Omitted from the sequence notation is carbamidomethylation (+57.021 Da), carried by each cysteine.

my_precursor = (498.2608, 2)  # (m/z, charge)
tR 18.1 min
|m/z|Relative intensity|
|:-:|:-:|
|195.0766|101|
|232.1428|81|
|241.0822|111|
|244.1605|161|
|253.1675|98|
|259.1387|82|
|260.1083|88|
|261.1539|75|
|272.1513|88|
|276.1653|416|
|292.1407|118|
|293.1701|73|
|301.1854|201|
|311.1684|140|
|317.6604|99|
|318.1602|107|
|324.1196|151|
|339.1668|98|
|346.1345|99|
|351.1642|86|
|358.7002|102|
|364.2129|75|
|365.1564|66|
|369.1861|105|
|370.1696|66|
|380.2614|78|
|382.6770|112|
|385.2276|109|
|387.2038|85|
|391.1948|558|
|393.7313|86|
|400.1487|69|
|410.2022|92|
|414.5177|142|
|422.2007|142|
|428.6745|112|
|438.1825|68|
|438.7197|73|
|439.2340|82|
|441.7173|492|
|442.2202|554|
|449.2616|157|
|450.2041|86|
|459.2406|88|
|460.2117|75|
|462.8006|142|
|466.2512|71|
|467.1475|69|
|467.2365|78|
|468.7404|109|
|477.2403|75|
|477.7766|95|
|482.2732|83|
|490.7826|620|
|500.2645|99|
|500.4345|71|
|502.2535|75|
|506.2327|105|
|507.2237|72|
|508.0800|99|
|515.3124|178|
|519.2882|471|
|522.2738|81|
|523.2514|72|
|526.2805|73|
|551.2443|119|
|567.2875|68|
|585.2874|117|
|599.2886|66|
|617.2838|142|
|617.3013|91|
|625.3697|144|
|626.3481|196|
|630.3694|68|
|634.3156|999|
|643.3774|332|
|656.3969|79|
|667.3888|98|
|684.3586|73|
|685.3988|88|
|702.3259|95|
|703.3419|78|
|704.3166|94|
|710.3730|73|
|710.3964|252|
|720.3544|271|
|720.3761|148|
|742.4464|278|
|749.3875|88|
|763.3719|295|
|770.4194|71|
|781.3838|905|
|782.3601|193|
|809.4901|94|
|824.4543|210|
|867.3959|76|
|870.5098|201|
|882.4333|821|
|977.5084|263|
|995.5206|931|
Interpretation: ITFDKDTR (99%)
PTMs: none
Molecular formula: C43H70N12O15
Theoretical neutral mass: 994.5084 Da
Share of listed intensity explained: 43%
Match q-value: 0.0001
Source protein: DUF2164 domain-containing protein (CCNA_00812, A0A0H3C4N2)
Location: 4-11
Taxon: Caulobacter vibrioides
Neutral mass: 994.507 Da
Order taken from the database: T7-R8
Fragment matches: y2 (276.1653); y3 (391.1948); y4 (519.2882); y5 (634.3156); y5 2+ (317.6604); y6 (781.3838); y7 (882.4333); y7 2+ (441.7173); b4 (477.2403); b6 (720.3544); y2-NH3 (259.1387); y4-NH3 (502.2535); y5-NH3 (617.2838); y6-H2O (763.3719); y6-NH3 2+ (382.6770); prec (995.5206); y7 2+ iso1 (442.2202)

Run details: The sample is from Caulobacter vibrioides NA1000. Conditions of this sample: strain: NA1000; material: whole cells. The protein sample was treated with trypsin for digestion. Note that the instrument was timsTOF Pro.